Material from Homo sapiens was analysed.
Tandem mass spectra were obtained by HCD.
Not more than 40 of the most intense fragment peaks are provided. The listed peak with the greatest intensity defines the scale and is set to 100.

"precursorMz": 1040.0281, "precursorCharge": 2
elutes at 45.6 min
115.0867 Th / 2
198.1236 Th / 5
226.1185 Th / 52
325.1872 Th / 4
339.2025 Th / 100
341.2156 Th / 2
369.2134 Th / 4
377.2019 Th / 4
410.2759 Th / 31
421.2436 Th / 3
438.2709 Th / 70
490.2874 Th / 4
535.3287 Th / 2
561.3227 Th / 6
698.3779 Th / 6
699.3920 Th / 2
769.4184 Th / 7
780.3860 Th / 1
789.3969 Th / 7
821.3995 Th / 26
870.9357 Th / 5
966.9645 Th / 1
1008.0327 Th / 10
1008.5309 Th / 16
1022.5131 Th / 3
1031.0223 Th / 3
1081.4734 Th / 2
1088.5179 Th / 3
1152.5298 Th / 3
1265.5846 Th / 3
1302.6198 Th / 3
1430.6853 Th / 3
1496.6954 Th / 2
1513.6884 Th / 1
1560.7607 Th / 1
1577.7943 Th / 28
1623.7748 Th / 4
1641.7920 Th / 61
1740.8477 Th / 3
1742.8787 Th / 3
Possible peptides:
- PQLVPGGGASEM[Oxidation]AVAHALTEK 0.99
Mass error: -2.4 ppm | Source protein: T-complex protein 1 subunit gamma (CCT3, P49368) | Protein's organism: Homo sapiens
Explained peaks: b3 339.2025; b4 438.2709; y17 1641.7920; b2 226.1185; a4 410.2759; y17-CH4SO 1577.7943; y17++ 821.3995; prec-CH4SO++ isotope 1008.5309; prec-CH4SO++ 1008.0327; y17-CH4SO++ 789.3969; y7 769.4184; y5 561.3227; y6 698.3779; y18++ 870.9357; a2 198.1236; y17-H2O 1623.7748; y4 490.2874; y3 377.2019; y12 1302.6198; y14 1430.6853; prec-H2O++ 1031.0223; b4-NH3 421.2436; y18 1740.8477; b5 535.3287; QLV internal 341.2156; b20++ 966.9645